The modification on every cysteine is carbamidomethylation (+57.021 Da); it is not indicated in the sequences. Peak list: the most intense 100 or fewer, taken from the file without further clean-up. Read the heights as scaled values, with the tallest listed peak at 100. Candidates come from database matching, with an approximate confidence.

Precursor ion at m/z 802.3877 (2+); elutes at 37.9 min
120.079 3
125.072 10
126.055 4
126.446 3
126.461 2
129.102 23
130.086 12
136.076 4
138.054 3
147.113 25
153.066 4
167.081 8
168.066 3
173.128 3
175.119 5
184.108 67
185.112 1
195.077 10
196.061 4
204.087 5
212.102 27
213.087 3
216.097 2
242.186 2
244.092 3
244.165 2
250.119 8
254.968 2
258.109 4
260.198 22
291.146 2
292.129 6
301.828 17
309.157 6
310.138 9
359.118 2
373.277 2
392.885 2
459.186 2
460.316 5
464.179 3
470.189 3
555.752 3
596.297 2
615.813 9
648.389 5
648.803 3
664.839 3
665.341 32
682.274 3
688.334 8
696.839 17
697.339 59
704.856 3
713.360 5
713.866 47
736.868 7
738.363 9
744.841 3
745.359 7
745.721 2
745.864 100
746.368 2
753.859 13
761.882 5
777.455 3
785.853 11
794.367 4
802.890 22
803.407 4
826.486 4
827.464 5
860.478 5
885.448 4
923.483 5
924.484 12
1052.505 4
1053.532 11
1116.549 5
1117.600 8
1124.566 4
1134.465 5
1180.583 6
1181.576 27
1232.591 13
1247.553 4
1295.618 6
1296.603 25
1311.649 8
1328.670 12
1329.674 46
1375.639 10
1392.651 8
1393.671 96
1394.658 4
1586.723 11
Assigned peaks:
129.102,y1-H2O+
130.086,y1-NH3+
147.113,y1+
184.108,a2+
185.112,a2+ iso1
195.077,b2-NH3+
212.102,b2+
242.186,y2-H2O+
258.109,int(GAE)
260.198,y2+
291.146,b3-H2O+
292.129,b3-NH3+
309.157,b3+
373.277,y3+
460.316,y4+
648.389,y6+
664.839,y13-CH4SO++
688.334,y13-NH3++
696.839,y13++
745.359,y14++
860.478,y8-CH4SO+
924.484,y8+
1053.532,y9+
1124.566,y10+
1181.576,y11+
1295.618,y12+
1328.670,y13-CH4SO+
1375.639,y13-NH3+
1392.651,y13+
1393.671,b14-CH4SO+
First choice: NPPNGAEM[+15.9949]Q[+0.9840]STSILK
Match confidence: 85%
Could also be: NPPN[+0.9840]GAEM[+15.9949]QSTSILK (10%)
Modified residues: oxidation on M8 and deamidation on Q9 | Elemental formula: C66H110N18O26S | Calculated mass: 1602.7559 Da | Error: +3.1 ppm | Intensity explained: 42% | Bonds covered: 12 of 14 | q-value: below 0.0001 | Observed mass: 1602.761 Da | Order not shown by the fragments: M8-Q9, S10-T11

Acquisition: The sample originates from Sordaria macrospora. Conditions of this sample: strain: R19027 (wild type); genotype: wild type; genome: PRJNA391581; material: mycelium; time: 7 days; medium: BMM liquid medium; method: trypsin digestion, pH 8. Digestion of the proteins employed trypsin.